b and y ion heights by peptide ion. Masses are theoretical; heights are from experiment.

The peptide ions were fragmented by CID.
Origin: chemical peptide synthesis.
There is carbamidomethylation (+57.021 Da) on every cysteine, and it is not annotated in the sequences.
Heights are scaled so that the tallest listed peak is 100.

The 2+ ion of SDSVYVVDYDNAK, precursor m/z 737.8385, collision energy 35
[290.098 3] b3|[332.193 7] y3|[389.167 6] b4|
[447.220 11] y4|[543.759 3] y9²⁺|[552.230 14] b5|
[593.293 2] y10²⁺|[610.283 19] y5|[636.809 5] y11²⁺|
[651.298 30] b6|[725.310 38] y6|[750.367 11] b7|
[824.378 100] y7|[865.394 8] b8|[923.447 63] y8|
[1028.457 7] b9|[1086.510 69] y9|[1143.484 4] b10|
[1185.579 4] y10|[1257.527 2] b11|[1272.611 3] y11|
[1328.564 4] b12

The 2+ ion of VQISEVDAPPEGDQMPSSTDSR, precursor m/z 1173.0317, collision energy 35
[557.293 3] b5|[565.258 2] y5|[652.290 1] y6|
[656.361 3] b6|[749.342 30] y7|[752.323 5] y14²⁺|
[771.388 5] b7|[787.841 2] y15²⁺|[842.425 20] b8|
[880.383 6] y8|[939.478 3] b9|[1002.926 2] y19²⁺|
[1008.441 5] y9|[1059.468 3] y20²⁺|[1123.468 2] y10|
[1180.490 2] y11|[1222.595 1] b12|[1309.532 1] y12|
[1337.622 3] b13|[1406.585 7] y13|[1465.681 2] b14|
[1503.638 100] y14|[1574.675 16] y15|[1596.721 14] b15|
[1689.702 9] y16|[1693.774 1] b16|[1788.771 4] y17

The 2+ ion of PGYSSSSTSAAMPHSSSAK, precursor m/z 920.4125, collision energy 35
[318.145 2] b3|[392.214 2] y4|[405.177 3] b4|
[458.221 2] y9²⁺|[479.246 10] y5|[493.740 1] y10²⁺|
[537.256 4] y11²⁺|[579.241 2] b6|[587.780 1] y12²⁺|
[616.305 7] y6|[666.273 4] b7|[674.812 2] y14²⁺|
[681.293 3] b14²⁺|[713.358 100] y7|[718.328 3] y15²⁺|
[724.809 21] b15²⁺|[761.844 2] y16²⁺|[768.325 3] b16²⁺|
[811.841 3] b17²⁺|[843.375 4] y17²⁺|[844.398 36] y8|
[847.360 10] b18²⁺|[854.353 6] b9|[871.886 15] y18²⁺|
[925.390 3] b10|[986.472 19] y10|[996.427 14] b11|
[1073.504 26] y11|[1127.467 21] b12|[1174.552 17] y12|
[1224.520 2] b13|[1261.584 12] y13|[1348.616 11] y14|
[1361.579 7] b14|[1435.648 8] y15|[1448.611 4] b15|
[1522.680 2] y16|[1535.643 2] b16

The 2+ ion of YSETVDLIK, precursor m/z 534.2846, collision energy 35
[251.103 37] b2|[260.197 7] y2|[373.281 9] y3|
[380.145 6] b3|[409.237 3] y7²⁺|[452.753 4] y8²⁺|
[481.193 8] b4|[488.308 20] y4|[580.261 3] b5|
[587.376 21] y5|[688.424 52] y6|[695.288 5] b6|
[808.372 24] b7|[817.467 100] y7|[904.499 30] y8|
[921.456 9] b8

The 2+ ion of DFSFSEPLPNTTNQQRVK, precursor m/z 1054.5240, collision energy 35
[350.135 2] b3|[402.282 3] y3|[530.341 8] y4|
[584.235 5] b5|[593.320 16] y10²⁺|[649.862 2] y11²⁺|
[658.399 4] y5|[698.389 31] y12²⁺|[713.278 4] b6|
[762.910 5] y13²⁺|[772.442 9] y6|[806.426 9] y14²⁺|
[810.330 2] b7|[873.490 8] y7|[879.960 11] y15²⁺|
[923.415 26] b8|[931.937 1] b16²⁺|[974.538 11] y8|
[981.471 8] b17²⁺|[997.010 51] y17²⁺|[1020.467 2] b9|
[1088.581 5] y9|[1134.510 1] b10|[1185.633 100] y10|
[1235.558 2] b11|[1298.718 5] y11|[1336.606 1] b12|
[1395.770 70] y12|[1524.813 6] y13|[1611.845 6] y14|
[1862.867 1] b16

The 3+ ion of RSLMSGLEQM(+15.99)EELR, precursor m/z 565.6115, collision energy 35
[175.119 14] y1|[209.126 2] y3²⁺|[244.140 26] b2|
[273.648 4] y4²⁺|[288.203 26] y2|[316.663 5] b6²⁺|
[347.165 9] y5²⁺|[357.224 11] b3|[373.205 21] b7²⁺|
[411.195 30] y6²⁺|[417.246 23] y3|[437.726 30] b8²⁺|
[475.716 32] y7²⁺|[488.265 21] b4|[501.755 35] b9²⁺|
[532.258 19] y8²⁺|[546.288 100] y4|[560.769 2] y9²⁺|
[575.297 30] b5|[604.285 9] y10²⁺|[632.318 42] b6|
[639.794 19] b11²⁺|[669.805 9] y11²⁺|[693.324 42] y5|
[704.316 26] b12²⁺|[726.347 19] y12²⁺|[745.403 53] b7|
[760.858 33] b13²⁺|[769.863 5] y13²⁺|[821.382 40] y6|
[874.445 25] b8|[950.425 12] y7|[1002.504 12] b9

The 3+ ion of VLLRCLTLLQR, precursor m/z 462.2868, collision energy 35
[175.119 2] y1|[208.634 3] y3²⁺|[213.160 21] b2|
[265.176 9] y4²⁺|[303.178 20] y2|[315.700 6] y5²⁺|
[326.244 2] b3|[372.242 4] y6²⁺|[378.233 20] b6²⁺|
[416.262 50] y3|[428.757 49] b7²⁺|[452.258 2] y7²⁺|
[485.299 19] b8²⁺|[529.346 47] y4|[530.308 19] y8²⁺|
[541.841 10] b9²⁺|[586.850 100] y9²⁺|[605.871 5] b10²⁺|
[630.393 25] y5|[642.376 4] b5|[643.392 18] y10²⁺|
[743.477 5] y6|[755.460 5] b6|[856.507 10] b7|
[969.591 3] b8

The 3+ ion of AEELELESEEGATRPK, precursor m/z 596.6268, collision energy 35
[201.087 7] b2|[330.130 2] b3|[443.214 2] b4|
[487.749 2] y9²⁺|[552.270 5] y10²⁺|[572.352 3] y5|
[608.812 7] y11²⁺|[673.333 16] y12²⁺|[729.875 25] y13²⁺|
[794.397 100] y14²⁺|[858.918 4] y15²⁺

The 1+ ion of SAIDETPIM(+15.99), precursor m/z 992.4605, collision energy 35
[376.190 100] y3|[477.238 20] y4|[606.280 2] y5|
[617.278 9] b6|[714.330 4] b7|[721.307 5] y6|
[827.415 24] b8|[834.391 7] y7

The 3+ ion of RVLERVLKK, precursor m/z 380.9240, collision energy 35
[128.592 16] b2²⁺|[147.113 6] y1|[322.234 3] y5²⁺|
[327.706 4] b5²⁺|[369.261 20] b3|[433.782 6] b7²⁺|
[443.298 10] y7²⁺|[498.303 100] b4